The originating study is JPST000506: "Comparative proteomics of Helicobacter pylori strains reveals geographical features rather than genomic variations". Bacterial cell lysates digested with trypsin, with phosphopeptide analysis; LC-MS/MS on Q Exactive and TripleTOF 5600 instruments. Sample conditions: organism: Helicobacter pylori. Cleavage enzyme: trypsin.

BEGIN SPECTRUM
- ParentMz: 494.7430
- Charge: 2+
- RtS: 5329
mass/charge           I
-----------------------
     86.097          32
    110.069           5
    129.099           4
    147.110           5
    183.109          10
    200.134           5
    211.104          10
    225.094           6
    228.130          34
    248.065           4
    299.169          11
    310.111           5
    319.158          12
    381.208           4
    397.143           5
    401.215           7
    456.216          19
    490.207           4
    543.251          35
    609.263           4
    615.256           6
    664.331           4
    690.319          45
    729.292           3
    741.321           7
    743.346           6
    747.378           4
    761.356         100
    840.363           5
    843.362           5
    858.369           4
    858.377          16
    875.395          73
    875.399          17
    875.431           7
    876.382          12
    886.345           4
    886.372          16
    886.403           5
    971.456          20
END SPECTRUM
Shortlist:
1. INAFSHGDK (prob. 0.99)
Theoretical neutral mass: 987.4774 Da | Precursor mass error: -6.0 ppm | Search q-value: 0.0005 | Neutral mass: 987.471 Da | Residues the ladder does not order: G7-D8
Assigned peaks: 761.356 [y7], 690.319 [y6], 543.251 [y5], 228.130 [b2], 86.097 [Imm-L/I], 456.216 [y4], 875.399 [y8], 858.377 [y8-NH3], 319.158 [y3], 299.169 [b3], 211.104 [b2-NH3], 743.346 [y7-H2O], 310.111 [HGD internal], 147.110 [y1], 397.143 [SHGD internal], 200.134 [a2], 110.069 [Imm-H]